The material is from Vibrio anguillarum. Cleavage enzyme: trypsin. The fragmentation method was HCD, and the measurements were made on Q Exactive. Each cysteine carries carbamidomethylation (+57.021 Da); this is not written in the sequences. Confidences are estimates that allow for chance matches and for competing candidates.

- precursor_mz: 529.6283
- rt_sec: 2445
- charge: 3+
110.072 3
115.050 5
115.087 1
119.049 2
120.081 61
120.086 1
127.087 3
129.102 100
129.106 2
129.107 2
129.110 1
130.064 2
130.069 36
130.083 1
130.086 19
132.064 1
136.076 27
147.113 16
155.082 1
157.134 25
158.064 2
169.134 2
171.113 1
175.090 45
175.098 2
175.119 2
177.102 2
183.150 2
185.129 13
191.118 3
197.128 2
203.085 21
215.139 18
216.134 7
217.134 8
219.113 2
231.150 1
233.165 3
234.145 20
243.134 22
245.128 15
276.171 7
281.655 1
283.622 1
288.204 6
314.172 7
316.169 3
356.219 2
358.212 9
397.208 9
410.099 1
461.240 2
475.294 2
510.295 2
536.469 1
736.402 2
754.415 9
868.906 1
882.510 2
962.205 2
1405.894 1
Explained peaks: 147.113 (y1) | 234.145 (y2) | 397.208 (y3) | 510.295 (y4) | 754.415 (y6) | 882.510 (y7) | 203.085 (b2) | 316.169 (b3) | 129.102 (y1-H2O) | 130.086 (y1-NH3) | 216.134 (y2-H2O) | 736.402 (y6-H2O) | 175.090 (a2) | 157.134 (AL-CO internal) | 185.129 (AL internal) | 215.139 (LE-CO internal) | 217.134 (PF-CO internal) | 243.134 (LE internal) | 245.128 (PF internal) | 276.171 (FK internal) | 314.172 (ALE internal) | 356.219 (LEL internal) | 358.212 (PFI internal) | 120.081 (imm(F)) | 136.076 (imm(Y))
First choice: MALELFKPFIYSK, near certain
Mods: none
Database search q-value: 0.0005
Species: Vibrio anguillarum
Residues the ladder does not order: M1-A2, E4-F6, P8-F9